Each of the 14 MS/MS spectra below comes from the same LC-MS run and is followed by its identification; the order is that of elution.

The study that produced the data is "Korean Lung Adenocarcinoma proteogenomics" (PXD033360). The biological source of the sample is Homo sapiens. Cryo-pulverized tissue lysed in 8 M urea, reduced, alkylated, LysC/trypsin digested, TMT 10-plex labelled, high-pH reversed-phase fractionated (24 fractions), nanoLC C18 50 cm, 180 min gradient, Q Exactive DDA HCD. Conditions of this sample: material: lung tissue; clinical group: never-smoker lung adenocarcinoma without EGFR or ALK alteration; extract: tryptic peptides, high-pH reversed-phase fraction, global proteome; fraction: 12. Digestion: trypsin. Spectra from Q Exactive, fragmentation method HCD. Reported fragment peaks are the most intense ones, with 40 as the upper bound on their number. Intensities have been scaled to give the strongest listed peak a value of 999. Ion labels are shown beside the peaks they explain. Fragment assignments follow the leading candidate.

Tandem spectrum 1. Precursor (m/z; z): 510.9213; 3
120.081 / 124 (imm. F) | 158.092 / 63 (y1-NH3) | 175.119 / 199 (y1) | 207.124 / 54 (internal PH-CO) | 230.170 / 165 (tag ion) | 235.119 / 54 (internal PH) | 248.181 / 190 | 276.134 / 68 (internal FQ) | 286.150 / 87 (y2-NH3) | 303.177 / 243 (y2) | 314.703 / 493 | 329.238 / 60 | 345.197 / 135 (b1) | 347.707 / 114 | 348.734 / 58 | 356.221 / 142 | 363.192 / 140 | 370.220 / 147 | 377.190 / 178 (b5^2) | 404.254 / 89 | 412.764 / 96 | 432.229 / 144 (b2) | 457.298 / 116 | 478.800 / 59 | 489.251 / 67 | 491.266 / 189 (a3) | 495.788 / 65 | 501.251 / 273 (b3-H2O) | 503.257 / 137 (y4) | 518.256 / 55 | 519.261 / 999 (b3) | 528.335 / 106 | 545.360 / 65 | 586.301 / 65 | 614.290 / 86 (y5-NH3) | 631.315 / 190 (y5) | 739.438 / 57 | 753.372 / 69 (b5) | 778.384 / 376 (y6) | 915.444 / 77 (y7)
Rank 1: [TMT6plex]-DSSPHFQAEQR (99%)

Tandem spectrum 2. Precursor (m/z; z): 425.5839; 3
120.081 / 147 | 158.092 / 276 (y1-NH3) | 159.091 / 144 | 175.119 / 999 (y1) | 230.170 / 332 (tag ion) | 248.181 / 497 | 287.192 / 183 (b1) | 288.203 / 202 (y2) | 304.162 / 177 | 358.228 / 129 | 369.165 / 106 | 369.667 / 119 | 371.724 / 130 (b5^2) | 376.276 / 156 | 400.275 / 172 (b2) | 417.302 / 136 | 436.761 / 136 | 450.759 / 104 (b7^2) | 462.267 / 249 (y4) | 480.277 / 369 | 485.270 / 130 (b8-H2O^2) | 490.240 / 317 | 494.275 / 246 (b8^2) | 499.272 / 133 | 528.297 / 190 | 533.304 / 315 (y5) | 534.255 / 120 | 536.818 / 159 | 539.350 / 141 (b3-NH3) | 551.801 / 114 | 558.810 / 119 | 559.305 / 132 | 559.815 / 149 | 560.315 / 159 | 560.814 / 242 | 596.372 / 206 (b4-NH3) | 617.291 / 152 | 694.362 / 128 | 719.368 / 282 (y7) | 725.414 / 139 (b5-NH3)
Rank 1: [TMT6plex]-GLRGEASSLR (99%)

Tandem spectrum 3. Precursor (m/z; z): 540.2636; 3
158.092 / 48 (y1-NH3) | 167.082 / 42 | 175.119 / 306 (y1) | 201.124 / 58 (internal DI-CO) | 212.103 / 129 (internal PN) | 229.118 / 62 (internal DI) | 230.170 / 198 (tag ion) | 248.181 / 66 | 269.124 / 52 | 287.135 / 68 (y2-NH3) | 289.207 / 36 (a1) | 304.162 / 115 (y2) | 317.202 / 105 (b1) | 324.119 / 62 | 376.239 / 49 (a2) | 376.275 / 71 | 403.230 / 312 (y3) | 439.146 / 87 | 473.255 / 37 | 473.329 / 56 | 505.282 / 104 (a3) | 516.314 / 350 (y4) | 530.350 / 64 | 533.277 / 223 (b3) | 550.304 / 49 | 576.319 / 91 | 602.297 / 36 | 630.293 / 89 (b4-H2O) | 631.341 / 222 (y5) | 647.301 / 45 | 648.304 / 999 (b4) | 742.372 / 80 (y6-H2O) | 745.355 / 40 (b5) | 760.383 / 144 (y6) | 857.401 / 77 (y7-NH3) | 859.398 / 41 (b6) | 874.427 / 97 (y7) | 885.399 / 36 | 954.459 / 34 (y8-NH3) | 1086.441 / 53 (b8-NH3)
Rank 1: [TMT6plex]-SSEDPNEDIVER (99%)

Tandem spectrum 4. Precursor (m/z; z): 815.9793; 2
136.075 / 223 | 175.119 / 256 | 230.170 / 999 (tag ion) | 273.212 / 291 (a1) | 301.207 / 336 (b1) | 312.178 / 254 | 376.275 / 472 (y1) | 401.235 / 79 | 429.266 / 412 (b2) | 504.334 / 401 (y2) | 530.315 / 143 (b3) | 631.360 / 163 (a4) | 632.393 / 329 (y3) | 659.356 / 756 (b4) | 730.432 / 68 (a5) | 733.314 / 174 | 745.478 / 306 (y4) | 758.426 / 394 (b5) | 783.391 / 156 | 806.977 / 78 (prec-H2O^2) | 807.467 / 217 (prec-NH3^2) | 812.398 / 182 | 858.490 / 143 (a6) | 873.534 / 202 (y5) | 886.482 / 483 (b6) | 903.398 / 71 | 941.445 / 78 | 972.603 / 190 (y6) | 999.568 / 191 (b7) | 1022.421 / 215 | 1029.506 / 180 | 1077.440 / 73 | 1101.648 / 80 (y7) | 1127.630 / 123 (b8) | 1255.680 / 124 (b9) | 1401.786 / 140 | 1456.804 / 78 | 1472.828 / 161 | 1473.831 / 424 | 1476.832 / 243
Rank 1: [TMT6plex]-AQTEVQLQQK[TMT6plex] (99%)

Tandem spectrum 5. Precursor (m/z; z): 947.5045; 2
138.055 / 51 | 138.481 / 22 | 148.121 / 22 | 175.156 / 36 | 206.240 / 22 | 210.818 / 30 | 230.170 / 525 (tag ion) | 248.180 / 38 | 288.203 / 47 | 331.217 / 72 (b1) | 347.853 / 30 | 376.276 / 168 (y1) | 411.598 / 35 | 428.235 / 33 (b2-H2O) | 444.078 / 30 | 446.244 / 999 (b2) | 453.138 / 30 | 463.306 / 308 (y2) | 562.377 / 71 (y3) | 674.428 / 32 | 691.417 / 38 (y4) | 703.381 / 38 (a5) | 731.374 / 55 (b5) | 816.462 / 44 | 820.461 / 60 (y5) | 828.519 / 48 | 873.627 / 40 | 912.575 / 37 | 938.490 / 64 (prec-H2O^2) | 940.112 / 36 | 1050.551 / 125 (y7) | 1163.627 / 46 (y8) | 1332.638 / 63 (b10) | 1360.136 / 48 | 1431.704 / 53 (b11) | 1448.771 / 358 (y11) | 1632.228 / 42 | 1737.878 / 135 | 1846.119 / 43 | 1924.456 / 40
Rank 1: [TMT6plex]-TDPSTLTEEEVSK[TMT6plex] (99%)

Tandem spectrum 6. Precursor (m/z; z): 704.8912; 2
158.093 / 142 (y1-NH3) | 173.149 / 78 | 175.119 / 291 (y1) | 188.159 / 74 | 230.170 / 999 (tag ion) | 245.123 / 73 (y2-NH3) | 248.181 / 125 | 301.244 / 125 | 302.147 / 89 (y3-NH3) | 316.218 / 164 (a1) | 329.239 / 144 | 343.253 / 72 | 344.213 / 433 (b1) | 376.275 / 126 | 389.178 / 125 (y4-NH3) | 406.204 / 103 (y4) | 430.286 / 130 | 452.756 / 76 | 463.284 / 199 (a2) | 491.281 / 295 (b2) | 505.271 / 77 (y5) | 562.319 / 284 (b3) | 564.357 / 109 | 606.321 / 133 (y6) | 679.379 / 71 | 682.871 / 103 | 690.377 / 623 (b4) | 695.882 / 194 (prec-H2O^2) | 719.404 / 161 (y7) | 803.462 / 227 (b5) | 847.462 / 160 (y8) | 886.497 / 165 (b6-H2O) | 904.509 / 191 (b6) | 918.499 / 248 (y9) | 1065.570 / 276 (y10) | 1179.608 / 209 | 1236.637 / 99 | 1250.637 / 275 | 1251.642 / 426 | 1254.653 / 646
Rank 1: [TMT6plex]-NFAQLTVSGSR (99%)

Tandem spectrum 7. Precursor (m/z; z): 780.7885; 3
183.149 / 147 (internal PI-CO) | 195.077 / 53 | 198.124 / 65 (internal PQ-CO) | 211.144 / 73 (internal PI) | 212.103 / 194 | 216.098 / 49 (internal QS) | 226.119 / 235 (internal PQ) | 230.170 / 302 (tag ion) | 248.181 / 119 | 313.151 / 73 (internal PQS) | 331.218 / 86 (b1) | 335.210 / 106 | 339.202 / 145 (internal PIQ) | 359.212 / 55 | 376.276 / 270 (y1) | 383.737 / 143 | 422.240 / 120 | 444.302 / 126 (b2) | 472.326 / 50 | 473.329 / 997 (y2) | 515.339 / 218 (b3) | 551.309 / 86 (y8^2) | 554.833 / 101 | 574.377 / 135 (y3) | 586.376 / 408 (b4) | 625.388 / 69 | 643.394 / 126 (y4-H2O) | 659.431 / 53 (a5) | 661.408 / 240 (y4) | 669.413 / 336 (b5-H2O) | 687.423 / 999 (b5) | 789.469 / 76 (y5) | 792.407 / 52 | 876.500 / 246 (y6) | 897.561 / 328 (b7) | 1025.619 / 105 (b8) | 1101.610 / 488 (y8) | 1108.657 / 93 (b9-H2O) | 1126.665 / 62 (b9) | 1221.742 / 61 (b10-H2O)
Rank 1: [TMT6plex]-TIAATPIQTLPQSQSTPK[TMT6plex] (99%)

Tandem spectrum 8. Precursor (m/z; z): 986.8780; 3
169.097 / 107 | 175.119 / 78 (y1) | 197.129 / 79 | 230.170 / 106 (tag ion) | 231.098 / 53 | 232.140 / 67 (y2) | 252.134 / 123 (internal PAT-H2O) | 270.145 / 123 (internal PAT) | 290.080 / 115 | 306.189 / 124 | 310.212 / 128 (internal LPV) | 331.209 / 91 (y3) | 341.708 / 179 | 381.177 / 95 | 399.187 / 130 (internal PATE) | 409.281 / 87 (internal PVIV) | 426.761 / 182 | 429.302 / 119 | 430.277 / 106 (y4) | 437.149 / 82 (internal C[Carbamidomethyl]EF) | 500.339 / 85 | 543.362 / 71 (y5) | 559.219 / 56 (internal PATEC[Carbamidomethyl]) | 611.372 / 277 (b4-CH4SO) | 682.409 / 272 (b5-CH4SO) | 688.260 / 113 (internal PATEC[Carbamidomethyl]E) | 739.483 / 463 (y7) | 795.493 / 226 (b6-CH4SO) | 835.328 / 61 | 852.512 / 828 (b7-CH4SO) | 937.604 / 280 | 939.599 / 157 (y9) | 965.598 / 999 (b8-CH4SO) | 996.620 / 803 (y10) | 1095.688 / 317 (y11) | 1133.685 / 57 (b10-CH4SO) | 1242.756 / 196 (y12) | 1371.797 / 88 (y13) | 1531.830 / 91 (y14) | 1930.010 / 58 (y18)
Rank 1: [TMT6plex]-VM[Oxidation]AQALGIPATEC[Carbamidomethyl]EFVGSLPVIVVGR (90%)

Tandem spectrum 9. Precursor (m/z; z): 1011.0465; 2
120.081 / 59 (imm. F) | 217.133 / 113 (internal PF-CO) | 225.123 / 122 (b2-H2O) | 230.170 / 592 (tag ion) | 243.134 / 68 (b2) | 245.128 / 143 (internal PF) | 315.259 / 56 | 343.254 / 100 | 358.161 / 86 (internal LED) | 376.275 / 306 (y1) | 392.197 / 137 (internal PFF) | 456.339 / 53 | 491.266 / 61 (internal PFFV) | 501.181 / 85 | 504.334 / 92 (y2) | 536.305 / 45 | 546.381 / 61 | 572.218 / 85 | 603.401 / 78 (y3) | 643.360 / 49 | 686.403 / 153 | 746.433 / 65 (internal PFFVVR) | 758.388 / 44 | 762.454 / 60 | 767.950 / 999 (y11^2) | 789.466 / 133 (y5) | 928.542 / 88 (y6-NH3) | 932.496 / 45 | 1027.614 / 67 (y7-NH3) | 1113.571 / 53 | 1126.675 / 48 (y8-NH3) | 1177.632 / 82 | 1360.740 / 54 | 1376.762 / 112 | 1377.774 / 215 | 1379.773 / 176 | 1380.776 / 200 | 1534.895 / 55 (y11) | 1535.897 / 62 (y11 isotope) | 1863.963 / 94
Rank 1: [Acetyl]-SLEDPFFVVRGEVQK[TMT6plex] (90%)

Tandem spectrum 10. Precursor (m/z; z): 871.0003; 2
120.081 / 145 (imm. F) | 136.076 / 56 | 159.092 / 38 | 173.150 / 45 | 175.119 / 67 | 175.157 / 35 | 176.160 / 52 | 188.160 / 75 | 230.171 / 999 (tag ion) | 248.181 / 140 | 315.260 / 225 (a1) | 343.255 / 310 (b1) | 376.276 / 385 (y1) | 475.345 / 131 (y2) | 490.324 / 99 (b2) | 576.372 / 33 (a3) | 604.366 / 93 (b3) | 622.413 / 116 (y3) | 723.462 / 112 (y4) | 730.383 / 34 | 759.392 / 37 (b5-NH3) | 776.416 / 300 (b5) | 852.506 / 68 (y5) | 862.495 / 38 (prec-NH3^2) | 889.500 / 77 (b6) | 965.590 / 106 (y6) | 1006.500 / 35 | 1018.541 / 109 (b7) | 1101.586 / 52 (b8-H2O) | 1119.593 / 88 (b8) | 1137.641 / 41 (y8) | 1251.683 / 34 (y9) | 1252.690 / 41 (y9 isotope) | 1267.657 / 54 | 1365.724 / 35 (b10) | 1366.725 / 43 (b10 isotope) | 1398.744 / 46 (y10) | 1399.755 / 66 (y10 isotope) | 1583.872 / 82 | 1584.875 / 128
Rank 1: [TMT6plex]-LFNGDLETFVK[TMT6plex] (99%)

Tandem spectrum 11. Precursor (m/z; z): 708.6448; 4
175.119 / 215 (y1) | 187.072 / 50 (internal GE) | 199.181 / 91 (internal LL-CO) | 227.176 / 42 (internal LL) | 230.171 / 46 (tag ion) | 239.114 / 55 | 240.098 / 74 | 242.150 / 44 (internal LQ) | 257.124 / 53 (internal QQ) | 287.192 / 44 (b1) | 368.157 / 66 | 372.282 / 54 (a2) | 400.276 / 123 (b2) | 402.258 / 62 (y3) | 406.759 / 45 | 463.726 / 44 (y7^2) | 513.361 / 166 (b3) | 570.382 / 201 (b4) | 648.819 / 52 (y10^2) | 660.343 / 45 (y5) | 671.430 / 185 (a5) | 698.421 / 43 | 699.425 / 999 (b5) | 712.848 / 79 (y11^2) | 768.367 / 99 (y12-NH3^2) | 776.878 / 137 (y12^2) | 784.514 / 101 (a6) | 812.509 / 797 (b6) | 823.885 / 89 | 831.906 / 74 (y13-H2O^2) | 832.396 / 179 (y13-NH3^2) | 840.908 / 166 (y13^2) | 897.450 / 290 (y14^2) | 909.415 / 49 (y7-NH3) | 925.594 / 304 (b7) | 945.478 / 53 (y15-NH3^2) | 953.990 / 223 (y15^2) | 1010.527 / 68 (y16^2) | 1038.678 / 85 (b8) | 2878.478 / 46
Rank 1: [TMT6plex]-GLLGELILLQQQIQEHEEEARR (99%)

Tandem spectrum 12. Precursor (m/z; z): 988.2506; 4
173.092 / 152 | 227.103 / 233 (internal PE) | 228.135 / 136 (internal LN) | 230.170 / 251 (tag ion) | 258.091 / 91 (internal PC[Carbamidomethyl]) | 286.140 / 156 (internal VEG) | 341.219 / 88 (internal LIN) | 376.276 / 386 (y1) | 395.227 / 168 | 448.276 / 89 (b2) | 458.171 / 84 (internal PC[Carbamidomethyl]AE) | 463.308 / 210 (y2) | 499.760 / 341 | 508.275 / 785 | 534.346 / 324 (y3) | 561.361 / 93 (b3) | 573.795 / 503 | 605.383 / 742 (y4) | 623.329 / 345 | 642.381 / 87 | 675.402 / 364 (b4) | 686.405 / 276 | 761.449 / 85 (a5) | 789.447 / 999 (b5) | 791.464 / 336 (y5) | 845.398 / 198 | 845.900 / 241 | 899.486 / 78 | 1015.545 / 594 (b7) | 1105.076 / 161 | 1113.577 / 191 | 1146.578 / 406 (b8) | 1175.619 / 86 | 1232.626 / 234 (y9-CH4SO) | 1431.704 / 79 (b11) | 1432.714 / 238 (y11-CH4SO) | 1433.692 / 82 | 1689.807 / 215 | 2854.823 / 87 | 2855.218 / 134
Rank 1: [TMT6plex]-FALNNPEMVEGLVLINVNPC[Carbamidomethyl]AEGWM[Oxidation]DWAASK[TMT6plex] (90%)

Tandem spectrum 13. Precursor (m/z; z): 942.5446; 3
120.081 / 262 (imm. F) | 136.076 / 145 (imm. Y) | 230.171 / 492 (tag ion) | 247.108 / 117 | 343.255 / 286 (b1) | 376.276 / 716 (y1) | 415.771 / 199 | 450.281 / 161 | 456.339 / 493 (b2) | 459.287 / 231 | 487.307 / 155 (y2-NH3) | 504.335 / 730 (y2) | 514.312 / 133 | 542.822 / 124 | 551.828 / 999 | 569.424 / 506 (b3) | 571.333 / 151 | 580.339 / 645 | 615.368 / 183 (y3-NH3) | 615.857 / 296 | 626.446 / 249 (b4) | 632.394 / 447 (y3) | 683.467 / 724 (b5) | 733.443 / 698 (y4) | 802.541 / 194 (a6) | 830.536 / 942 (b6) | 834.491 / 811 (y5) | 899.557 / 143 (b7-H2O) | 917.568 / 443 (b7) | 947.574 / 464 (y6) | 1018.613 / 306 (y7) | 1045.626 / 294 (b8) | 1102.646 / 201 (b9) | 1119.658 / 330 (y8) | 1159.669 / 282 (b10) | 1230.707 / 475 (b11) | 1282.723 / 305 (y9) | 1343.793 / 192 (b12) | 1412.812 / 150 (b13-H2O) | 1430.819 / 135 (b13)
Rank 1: [TMT6plex]-IILGGFSQGGALSLYTALTTQQK[TMT6plex] (99%)

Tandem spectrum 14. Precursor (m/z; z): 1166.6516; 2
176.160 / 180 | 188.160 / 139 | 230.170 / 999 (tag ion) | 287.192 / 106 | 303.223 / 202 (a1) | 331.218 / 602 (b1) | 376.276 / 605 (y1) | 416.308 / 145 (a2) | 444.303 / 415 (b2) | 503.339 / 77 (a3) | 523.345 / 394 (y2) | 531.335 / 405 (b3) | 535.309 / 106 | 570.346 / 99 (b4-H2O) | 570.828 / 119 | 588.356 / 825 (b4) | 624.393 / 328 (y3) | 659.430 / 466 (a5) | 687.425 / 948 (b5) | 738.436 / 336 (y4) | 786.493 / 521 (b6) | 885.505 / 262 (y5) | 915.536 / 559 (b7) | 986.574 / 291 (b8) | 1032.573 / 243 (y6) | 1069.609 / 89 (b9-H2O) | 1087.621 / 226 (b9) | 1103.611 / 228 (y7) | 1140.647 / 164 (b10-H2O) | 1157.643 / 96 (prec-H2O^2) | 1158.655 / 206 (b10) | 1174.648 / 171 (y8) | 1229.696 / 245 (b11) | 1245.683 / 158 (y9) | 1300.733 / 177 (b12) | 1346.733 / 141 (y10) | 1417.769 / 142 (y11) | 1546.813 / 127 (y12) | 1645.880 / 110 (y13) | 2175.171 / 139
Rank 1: [TMT6plex]-TLSGVVEATAAAFFNTFK[TMT6plex] (99%)